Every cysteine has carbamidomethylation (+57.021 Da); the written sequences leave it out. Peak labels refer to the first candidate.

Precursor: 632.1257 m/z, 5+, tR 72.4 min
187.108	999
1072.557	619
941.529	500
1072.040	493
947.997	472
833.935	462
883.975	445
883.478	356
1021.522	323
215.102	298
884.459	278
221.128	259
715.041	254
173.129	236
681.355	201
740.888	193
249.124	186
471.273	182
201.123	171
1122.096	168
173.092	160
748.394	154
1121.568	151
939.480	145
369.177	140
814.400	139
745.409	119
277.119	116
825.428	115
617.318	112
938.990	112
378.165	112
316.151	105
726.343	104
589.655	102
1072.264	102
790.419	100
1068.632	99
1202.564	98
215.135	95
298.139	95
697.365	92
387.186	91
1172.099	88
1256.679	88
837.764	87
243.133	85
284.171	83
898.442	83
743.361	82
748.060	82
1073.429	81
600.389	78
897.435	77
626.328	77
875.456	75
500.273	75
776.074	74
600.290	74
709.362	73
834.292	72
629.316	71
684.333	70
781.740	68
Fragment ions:
* 173.09 = int. TA
* 173.13 = int. VT-CO
* 187.11 = a2
* 201.12 = int. VT
* 215.10 = b2
* 221.13 = int. TF-CO
* 243.13 = int. LE
* 249.12 = int. TF
* 277.12 = int. FE
* 284.17 = y2
* 298.14 = b3-H2O
* 316.15 = b3
* 369.18 = b4-H2O
* 378.17 = int. TFE
* 387.19 = b4
* 471.27 = y7²⁺
* 500.27 = b5
* 600.29 = y4-NH3
* 617.32 = y4
* 629.32 = b6
* 681.36 = y17³⁺
* 697.37 = y11²⁺
* 715.04 = y18³⁺
* 726.34 = b7-NH3
* 740.89 = y12²⁺
* 743.36 = b7
* 745.41 = y5
* 748.06 = y19³⁺
* 748.39 = y19³⁺ isotope
* 781.74 = y20³⁺
* 790.42 = y13²⁺
* 814.40 = b8
* 825.43 = y14-NH3²⁺
* 833.94 = y14²⁺
* 883.48 = y15²⁺
* 883.98 = y15²⁺ isotope
* 897.44 = b9-H2O
* 898.44 = b9-H2O isotope
* 938.99 = y16-H2O²⁺
* 939.48 = y16-NH3²⁺
* 941.53 = y7
* 948.00 = y16²⁺
* 1021.52 = y17²⁺
* 1072.04 = y18²⁺
* 1121.57 = y19²⁺
* 1172.10 = y20²⁺
* 1256.68 = y10
Likeliest peptide: DVTALENATVTFEVSVSHDTVPVKWFHK (99%)
Molecular formula: C144H218N36O44
Calculated monoisotopic mass: 3155.5928 Da
Error: -0.2 ppm
Explained intensity: 80%
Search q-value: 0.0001
Protein: Titin (Ttn, A2ASS6)
Position in protein: 2809-2836
Residues whose order the peaks leave open: D1-V2, D19-V21, P22-V23, W25-F26, H27-K28

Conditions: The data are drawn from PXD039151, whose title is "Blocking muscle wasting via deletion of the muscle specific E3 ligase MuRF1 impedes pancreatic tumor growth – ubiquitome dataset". Sample species: Mus musculus. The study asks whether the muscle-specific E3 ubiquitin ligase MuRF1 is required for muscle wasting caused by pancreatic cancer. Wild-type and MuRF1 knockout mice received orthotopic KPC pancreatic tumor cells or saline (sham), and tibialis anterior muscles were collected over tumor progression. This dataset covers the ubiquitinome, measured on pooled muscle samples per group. The sample: material: tibialis anterior muscle (pooled); extract: diGly (K-ε-GG) ubiquitin remnant peptide enrichment. The proteins had been digested by trypsin. The measurements used Orbitrap Fusion Lumos as the mass spectrometer and HCD for fragmentation.